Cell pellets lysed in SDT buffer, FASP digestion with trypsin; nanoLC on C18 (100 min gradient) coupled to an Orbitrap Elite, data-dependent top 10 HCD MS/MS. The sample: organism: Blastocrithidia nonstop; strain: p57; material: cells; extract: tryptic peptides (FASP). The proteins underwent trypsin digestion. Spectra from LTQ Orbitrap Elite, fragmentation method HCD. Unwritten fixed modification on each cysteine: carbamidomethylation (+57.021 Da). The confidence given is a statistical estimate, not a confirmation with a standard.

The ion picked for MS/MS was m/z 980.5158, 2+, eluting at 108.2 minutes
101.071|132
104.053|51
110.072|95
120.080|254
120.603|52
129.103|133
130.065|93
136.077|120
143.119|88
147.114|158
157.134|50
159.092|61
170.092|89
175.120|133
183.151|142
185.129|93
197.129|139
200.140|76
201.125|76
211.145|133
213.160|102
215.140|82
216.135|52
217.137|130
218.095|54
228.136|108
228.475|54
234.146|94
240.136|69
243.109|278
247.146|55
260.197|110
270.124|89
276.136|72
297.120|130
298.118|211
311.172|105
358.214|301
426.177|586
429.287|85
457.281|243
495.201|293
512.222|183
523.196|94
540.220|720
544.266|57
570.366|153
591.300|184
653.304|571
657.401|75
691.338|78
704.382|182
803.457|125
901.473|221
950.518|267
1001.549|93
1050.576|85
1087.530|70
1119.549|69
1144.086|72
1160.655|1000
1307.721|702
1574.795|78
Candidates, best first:
1. (pyro)-QWQNLFPIFVLSEDIK (almost certain)
Modified residues: cyclisation to pyroglutamate on the N-terminus
Chemical formula: C95H138N20O25
Error: +1.5 ppm
Explained intensity: 71%
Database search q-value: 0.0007
Residues the ladder does not order: Q1-W2, P7-I8, S12-D14
Assignments:
Imm-Q: 101.07
Imm-F: 120.08
y1-H2O: 129.10
y1: 147.11
Imm-W: 159.09
PI-CO internal: 183.15
NL-CO internal: 200.14
LS internal: 201.13
PI internal: 211.15
VL internal: 213.16
NL internal: 228.14
QN internal: 243.11
FV internal: 247.15
y2: 260.20
a2: 270.12
b2: 298.12
LFP internal: 358.21
b3: 426.18
PIFV internal: 457.28
a4: 512.22
b4-NH3: 523.20
b4: 540.22
PIFVL internal: 570.37
y5: 591.30
b5: 653.30
PIFVLS internal: 657.40
y6: 704.38
y7: 803.46
y8: 950.52
y10: 1160.66
y11: 1307.72